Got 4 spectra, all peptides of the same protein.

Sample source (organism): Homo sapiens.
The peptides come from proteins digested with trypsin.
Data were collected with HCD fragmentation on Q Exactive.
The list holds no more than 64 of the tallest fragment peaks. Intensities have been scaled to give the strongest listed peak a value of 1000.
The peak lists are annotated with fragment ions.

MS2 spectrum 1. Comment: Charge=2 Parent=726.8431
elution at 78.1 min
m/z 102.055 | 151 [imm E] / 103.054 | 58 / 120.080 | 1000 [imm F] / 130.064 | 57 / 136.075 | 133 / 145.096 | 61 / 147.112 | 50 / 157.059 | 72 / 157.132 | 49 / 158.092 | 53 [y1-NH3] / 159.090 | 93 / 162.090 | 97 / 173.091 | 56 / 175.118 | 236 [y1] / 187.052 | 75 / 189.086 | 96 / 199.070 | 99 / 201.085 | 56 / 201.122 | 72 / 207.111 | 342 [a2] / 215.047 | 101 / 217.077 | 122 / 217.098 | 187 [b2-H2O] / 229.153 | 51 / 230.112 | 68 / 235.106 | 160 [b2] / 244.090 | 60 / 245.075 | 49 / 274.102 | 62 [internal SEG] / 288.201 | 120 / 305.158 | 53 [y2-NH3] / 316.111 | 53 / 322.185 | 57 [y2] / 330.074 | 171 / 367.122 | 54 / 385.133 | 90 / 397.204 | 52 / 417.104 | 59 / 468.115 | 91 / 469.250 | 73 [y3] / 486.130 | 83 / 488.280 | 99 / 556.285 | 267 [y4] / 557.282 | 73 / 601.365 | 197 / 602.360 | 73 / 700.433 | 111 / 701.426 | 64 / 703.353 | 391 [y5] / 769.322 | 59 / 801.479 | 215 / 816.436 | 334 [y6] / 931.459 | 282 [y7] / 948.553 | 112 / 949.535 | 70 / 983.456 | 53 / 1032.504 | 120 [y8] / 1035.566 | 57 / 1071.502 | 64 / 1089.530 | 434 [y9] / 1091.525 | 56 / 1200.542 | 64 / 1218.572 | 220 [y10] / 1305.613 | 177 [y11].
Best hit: FSEGTDLFSFFR
Posterior probability: 0.99
Not ruled out: nothing close

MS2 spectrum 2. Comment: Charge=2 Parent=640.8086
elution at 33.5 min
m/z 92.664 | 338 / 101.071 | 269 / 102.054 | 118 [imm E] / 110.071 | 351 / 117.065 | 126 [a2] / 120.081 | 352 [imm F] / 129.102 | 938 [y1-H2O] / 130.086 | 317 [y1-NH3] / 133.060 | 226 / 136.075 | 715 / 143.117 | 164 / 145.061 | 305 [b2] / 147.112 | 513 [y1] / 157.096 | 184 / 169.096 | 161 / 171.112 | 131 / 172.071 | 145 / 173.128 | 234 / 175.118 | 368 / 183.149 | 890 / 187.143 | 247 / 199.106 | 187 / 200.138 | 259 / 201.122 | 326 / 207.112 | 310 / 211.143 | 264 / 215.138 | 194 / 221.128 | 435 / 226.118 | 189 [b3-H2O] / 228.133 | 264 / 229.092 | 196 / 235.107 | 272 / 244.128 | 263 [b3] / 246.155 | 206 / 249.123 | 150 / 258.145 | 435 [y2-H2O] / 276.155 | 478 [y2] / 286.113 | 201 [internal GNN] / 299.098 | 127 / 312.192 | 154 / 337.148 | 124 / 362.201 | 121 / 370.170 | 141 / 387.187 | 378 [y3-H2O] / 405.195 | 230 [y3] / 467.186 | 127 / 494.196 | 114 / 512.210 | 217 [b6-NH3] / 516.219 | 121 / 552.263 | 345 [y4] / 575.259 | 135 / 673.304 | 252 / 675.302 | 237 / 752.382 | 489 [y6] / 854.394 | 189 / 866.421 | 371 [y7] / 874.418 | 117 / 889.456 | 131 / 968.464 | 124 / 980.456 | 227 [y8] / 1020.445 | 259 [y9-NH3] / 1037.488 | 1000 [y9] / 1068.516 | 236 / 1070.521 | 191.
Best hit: SGVGNNISFEEK
Posterior probability: 0.99
Not ruled out: nothing close

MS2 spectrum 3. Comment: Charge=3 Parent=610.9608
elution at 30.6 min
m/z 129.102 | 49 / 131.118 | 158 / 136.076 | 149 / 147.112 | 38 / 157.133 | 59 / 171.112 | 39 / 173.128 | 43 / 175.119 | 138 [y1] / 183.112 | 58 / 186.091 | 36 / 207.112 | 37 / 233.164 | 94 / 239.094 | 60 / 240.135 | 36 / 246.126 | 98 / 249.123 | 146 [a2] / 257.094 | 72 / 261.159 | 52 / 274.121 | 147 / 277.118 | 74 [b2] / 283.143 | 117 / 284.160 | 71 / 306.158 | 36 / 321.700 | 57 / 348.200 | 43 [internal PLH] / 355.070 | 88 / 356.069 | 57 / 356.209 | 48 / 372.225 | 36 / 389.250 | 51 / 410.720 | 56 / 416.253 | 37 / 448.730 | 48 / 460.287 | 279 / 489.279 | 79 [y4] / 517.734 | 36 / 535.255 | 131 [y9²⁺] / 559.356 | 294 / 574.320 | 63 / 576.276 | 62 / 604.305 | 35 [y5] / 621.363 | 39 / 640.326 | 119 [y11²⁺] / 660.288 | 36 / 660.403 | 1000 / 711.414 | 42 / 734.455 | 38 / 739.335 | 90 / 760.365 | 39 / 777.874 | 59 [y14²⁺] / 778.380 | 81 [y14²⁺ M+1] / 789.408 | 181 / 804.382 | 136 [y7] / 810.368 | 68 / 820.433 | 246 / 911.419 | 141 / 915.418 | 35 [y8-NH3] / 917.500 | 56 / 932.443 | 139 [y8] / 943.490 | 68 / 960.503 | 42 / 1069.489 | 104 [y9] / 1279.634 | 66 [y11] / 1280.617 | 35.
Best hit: FESSTPLHQAEDSQVR
Posterior probability: 0.99
Not ruled out: nothing close

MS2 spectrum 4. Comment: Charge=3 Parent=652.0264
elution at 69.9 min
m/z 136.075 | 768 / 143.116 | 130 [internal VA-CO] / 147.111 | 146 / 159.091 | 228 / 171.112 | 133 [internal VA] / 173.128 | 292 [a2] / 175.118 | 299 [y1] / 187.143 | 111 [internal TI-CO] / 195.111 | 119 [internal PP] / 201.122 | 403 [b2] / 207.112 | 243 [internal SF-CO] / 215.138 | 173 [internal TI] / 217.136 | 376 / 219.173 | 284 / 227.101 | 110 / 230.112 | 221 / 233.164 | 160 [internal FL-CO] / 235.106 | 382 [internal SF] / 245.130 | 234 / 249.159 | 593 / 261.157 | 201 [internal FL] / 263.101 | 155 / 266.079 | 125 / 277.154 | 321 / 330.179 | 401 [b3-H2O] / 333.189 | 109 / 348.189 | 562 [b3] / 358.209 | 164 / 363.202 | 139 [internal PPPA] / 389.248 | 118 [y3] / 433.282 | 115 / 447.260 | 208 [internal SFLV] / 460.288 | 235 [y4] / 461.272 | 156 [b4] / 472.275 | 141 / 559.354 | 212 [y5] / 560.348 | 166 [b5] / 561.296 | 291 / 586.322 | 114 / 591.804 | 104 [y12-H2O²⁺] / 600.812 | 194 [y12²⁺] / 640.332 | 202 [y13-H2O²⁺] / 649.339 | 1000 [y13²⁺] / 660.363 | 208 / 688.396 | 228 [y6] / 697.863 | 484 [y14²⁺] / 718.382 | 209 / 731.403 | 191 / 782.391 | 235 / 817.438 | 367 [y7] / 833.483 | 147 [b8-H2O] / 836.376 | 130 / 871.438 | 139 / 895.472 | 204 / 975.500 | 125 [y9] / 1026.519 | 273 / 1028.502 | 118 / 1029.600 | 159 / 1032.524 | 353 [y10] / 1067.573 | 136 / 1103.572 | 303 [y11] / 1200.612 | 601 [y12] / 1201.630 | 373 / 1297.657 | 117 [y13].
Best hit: ISFLVPPPAGGTEEVATIR
Posterior probability: 0.99
Not ruled out: nothing close

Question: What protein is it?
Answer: Alpha-2-macroglobulin-like protein 1 (A2ML1, A8K2U0).

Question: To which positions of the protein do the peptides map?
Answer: ISFLVPPPAGGTEEVATIR (79-97), SGVGNNISFEEK (99-110), FSEGTDLFSFFR (665-676), FESSTPLHQAEDSQVR (715-730).

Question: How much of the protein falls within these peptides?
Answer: The coverage comes to 59 of 1454 residues, or 4%.